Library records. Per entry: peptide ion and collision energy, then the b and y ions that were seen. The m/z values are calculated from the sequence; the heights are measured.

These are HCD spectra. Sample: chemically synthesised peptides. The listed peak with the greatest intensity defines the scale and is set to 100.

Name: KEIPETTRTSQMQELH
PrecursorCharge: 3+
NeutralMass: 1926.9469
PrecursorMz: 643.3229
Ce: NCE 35
peak_mz: [156.077, 258.145, 269.161, 371.229, 398.203, 526.262, 657.302, 666.322, 701.853, 730.844, 765.883, 779.370, 830.404, 835.912, 886.946, 900.433]
ab: [100, 8, 17, 20, 4, 3, 3, 5, 5, 4, 2, 49, 5, 7, 2, 4]
ann: ["y1", "b2", "y2", "b3", "y3", "y4", "y5", "y11^2", "b12^2", "y12^2", "b13^2", "y13^2", "b14^2", "y14^2", "b15^2", "y15^2"]

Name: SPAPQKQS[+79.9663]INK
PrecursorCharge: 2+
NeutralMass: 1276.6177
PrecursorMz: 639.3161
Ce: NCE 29
peak_mz: [147.113, 185.092, 256.129, 261.156, 511.755, 547.274, 595.800, 797.392, 1022.503]
ab: [20, 70, 73, 50, 100, 44, 33, 14, 88]
ann: ["y1", "b2", "b3", "y2", "y8^2", "y9^2", "y10^2", "y6", "y8"]

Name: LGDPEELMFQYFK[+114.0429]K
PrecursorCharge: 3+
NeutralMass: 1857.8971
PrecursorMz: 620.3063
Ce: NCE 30
peak_mz: [147.113, 171.113, 286.140, 389.251, 536.319, 553.279, 641.278, 699.382, 754.362, 787.390, 827.441, 873.414, 885.402, 974.509, 1032.471, 1105.550, 1218.634]
ab: [23, 24, 36, 39, 57, 18, 50, 100, 74, 53, 41, 12, 47, 58, 9, 19, 11]
ann: ["y1", "b2", "b3", "y2", "y3", "y7^2", "b6", "y4", "b7", "y11^2", "y5", "y13^2", "b8", "y6", "b9", "y7", "y8"]

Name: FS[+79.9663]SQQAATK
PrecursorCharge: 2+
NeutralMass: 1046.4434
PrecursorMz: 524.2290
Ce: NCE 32
peak_mz: [147.113, 248.160, 315.074, 319.198, 390.235, 518.293, 646.352, 733.384, 900.382]
ab: [74, 57, 13, 60, 81, 100, 58, 71, 32]
ann: ["y1", "y2", "b2", "y3", "y4", "y5", "y6", "y7", "y8"]

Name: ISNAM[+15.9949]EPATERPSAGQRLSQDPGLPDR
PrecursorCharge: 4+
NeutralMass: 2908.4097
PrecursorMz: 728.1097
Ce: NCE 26
peak_mz: [175.119, 201.123, 315.166, 386.203, 617.326, 654.357, 660.340, 700.827, 750.052, 793.067, 842.078, 865.758, 903.772, 925.485, 932.782, 1006.995, 1040.530, 1124.575]
ab: [10, 8, 8, 6, 11, 17, 3, 3, 100, 19, 27, 16, 6, 6, 11, 16, 8, 4]
ann: ["y1", "b2", "b3", "b4", "y17^3", "y6", "y18^3", "b13^2", "y21^3", "y22^3", "y23^3", "y24^3", "y25^3", "y17^2", "y26^3", "b19^2", "y19^2", "y21^2"]

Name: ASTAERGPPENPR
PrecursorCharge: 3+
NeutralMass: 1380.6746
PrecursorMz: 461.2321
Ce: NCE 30
peak_mz: [159.076, 175.119, 272.172, 306.659, 355.185, 386.215, 461.746, 515.257, 526.268, 561.786, 612.310, 655.826, 673.326, 709.363, 766.384]
ab: [10, 2, 4, 2, 2, 7, 8, 4, 21, 54, 100, 40, 2, 3, 4]
ann: ["b2", "y1", "y2", "y5^2", "y6^2", "y3", "y8^2", "y4", "y9^2", "y10^2", "y5", "y12^2", "b7", "y6", "y7"]

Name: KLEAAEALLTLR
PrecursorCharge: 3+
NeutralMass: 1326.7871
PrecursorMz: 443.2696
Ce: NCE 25
peak_mz: [175.119, 251.671, 288.203, 308.213, 321.676, 357.195, 371.229, 389.251, 413.737, 442.266, 502.335, 513.303, 615.419, 642.346, 686.456, 713.383, 826.467]
ab: [6, 9, 10, 4, 4, 6, 2, 76, 2, 6, 100, 14, 20, 28, 9, 55, 22]
ann: ["y1", "y4^2", "y2", "y5^2", "b6^2", "b7^2", "b3", "y3", "b8^2", "b4", "y4", "b5", "y5", "b6", "y6", "b7", "b8"]